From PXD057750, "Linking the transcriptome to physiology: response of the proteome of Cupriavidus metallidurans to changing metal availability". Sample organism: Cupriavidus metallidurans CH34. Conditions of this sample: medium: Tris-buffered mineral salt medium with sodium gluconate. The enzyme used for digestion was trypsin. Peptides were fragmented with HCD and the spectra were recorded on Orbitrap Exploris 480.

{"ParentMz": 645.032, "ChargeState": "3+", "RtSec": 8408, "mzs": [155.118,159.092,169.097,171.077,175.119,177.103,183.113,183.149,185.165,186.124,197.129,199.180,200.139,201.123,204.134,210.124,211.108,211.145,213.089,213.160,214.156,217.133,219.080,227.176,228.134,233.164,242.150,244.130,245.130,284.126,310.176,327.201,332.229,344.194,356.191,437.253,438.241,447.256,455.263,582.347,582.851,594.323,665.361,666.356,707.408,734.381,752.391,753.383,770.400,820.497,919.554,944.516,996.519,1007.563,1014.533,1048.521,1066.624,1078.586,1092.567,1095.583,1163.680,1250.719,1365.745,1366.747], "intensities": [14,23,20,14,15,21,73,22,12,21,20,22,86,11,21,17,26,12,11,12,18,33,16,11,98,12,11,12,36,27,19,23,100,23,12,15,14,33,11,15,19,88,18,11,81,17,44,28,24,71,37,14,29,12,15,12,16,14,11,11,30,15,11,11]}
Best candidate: QVVQLDSPFVLLFDKK[Carbamidomethyl] - 0.75
Measured neutral mass: 1932.074 Da
Peak identities: y1+ (204.13) | y2+ (332.23) | y3+ (447.26) | y4+ (594.32) | y5+ (707.41) | y6+ (820.50) | y7+ (919.55) | y8+ (1066.62) | y9+ (1163.68) | y9++ (582.35) | y10+ (1250.72) | y11+ (1365.75) | b2+ (228.13) | b3+ (327.20) | b4+ (455.26) | b7+ (770.40) | b9+ (1014.53) | y1-H2O+ (186.12) | b2-H2O+ (210.12) | b2-NH3+ (211.11) | b3-NH3+ (310.18) | b4-H2O+ (437.25) | b4-NH3+ (438.24) | b6-H2O+ (665.36) | b6-NH3+ (666.36) | b7-H2O+ (752.39) | b7-NH3+ (753.38) | b9-H2O+ (996.52) | b10-H2O+ (1095.58) | a2+ (200.14) | int(VL-CO) (185.17) | int(LL-CO) (199.18) | int(VL) (213.16) | int(QL-CO) (214.16) | int(PF-CO) (217.13) | int(LL) (227.18) | int(QL) (242.15) | int(DK) (244.13) | int(PF) (245.13) | y9++ 13C (582.85) | y11+ 13C (1366.75)